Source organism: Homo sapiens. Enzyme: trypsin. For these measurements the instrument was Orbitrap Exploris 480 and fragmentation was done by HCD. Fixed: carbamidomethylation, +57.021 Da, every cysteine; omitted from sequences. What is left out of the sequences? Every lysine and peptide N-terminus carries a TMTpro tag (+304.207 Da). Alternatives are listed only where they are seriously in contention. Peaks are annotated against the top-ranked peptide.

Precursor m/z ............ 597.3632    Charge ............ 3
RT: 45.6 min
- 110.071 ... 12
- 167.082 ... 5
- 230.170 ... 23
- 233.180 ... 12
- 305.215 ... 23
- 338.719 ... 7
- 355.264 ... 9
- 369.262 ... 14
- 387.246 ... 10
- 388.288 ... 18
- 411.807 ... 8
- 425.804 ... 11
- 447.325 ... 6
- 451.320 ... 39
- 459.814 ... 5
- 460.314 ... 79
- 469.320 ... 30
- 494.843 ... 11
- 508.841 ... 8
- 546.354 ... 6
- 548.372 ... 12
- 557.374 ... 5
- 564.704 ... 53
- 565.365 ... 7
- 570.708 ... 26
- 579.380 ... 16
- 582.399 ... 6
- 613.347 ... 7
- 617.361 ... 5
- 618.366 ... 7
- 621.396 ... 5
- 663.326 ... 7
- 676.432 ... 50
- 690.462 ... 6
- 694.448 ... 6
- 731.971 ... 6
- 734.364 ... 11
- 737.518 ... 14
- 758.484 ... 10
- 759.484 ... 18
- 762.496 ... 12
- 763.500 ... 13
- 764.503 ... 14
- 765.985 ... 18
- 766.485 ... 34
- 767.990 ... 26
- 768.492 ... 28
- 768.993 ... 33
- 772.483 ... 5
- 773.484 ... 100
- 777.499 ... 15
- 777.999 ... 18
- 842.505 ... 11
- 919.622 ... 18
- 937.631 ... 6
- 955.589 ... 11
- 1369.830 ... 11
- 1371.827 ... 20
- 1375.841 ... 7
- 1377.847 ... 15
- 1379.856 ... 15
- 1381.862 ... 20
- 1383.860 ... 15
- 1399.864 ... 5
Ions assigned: cleaved tag 305.215; y3++ 338.719; b1++ 369.262; y4++ 387.246; b2++ 425.804; y1 451.320; b3-H3PO4++ 460.314; b4-H3PO4++ 508.841; precursor-H3PO4+++ 564.704; y2 579.380; b6-H3PO4++ 621.396; y3 676.432; b1 737.518; y4 773.484; y5-H3PO4 842.505; b3-H3PO4 919.622; y6-H3PO4 955.589
Interpretation: KLS[Phospho]PPQK (confidence 99%)
Calculated mass: 1789.0685 Da
Precursor mass error: -0.4 ppm
Explained intensity: 43%
Bond coverage: 6 of 6
From protein: Protein phosphatase 1 regulatory subunit 14C (PPP1R14C, Q8TAE6)
Protein positions: 156-162
Measured neutral mass: 1789.068 Da
Stretches of unproven order: none